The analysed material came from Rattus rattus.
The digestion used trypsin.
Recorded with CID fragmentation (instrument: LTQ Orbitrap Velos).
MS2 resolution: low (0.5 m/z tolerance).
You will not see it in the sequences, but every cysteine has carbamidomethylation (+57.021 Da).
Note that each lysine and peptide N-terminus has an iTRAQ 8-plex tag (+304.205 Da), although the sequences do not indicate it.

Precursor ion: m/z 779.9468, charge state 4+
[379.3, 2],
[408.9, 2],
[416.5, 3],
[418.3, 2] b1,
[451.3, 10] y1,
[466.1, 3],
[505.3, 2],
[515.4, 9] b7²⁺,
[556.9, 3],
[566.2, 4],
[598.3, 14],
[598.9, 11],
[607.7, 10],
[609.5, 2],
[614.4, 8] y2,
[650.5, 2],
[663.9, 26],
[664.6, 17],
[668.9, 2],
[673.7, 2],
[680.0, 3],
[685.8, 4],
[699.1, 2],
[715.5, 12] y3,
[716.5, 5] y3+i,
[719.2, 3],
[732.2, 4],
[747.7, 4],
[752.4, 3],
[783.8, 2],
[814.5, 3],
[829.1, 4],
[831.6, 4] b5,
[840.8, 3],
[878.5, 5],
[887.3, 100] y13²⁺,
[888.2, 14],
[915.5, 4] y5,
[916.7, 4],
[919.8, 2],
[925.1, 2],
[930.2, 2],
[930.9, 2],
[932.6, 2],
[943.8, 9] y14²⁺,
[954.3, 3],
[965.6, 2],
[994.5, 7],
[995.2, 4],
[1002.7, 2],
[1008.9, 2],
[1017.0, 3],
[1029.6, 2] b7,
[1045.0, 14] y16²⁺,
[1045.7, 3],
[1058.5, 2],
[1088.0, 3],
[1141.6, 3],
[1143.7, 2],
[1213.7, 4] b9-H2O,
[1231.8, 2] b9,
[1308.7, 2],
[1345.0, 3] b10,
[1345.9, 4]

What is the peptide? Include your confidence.
LQVGEVVTTIPTIGFNVETVTYK, probability 99%

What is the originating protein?
ADP-ribosylation factor-like protein 1 (Arl1, P61212, Rattus norvegicus), residues 37 to 59.

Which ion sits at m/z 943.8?
That peak, m/z 943.8, is y14²⁺: the last 14 residues (IPTIGFNVETVTYK), charge 2+.